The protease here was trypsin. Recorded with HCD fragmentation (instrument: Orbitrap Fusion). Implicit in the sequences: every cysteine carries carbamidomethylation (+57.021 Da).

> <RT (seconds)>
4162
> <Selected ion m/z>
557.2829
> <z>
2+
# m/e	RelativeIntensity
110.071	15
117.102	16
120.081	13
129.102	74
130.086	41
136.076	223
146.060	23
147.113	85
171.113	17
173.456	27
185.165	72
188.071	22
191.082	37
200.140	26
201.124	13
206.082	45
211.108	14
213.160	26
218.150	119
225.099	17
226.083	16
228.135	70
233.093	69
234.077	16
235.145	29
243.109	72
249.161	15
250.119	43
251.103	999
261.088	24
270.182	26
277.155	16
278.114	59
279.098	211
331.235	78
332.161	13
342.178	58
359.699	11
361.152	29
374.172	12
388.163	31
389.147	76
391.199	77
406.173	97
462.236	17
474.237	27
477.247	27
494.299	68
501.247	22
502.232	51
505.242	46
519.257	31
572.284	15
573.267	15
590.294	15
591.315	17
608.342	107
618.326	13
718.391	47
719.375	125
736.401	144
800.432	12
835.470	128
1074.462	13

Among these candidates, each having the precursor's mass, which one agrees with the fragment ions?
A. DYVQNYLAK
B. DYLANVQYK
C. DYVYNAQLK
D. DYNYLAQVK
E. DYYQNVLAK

DYVQNYLAK, listed as A. b and y ions matched to peaks: 8 for A, 3 for B, 4 for C, 3 for D and 5 for E.

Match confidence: very high, 99%
Interpreted peaks:
  147.113 y1 +K
  218.150 y2 +A
  331.235 y3 +L
  494.299 y4 +Y
  608.342 y5 +N
  736.401 y6 +Q
  835.470 y7 +V
  279.098 b2 +DY
  129.102 y1-H2O
  130.086 y1-NH3
  200.140 y2-H2O
  201.124 y2-NH3
  591.315 y5-NH3
  719.375 y6-NH3
  261.088 b2-H2O
  251.103 a2
  228.135 int VQ
  243.109 int QN
  249.161 int YL-CO
  250.119 int NY-CO
  277.155 int YL
  278.114 int NY
  342.178 int VQN
  391.199 int YVQ
  406.173 int QNY
  462.236 int NYLA
  505.242 int YVQN
  519.257 int QNYL
  136.076 imm. Y